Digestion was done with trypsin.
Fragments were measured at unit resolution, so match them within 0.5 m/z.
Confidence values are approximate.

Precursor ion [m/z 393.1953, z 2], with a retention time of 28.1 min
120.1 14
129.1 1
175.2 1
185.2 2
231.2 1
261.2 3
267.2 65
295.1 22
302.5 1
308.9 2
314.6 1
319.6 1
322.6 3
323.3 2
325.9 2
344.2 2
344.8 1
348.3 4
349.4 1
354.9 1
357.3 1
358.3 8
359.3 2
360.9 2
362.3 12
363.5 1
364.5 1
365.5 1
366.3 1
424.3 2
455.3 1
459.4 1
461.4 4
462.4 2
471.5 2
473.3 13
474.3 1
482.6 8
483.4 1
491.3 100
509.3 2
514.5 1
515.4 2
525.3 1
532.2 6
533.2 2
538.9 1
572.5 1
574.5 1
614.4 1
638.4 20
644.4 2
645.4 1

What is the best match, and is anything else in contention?
FFETGGK
Chance of being right: 95%

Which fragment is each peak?
y3 261.2, a2 267.2, b2 295.1, y4 362.3, y4+i 363.5, b3 424.3, y5-H2O 473.3, y5 491.3, y6 638.4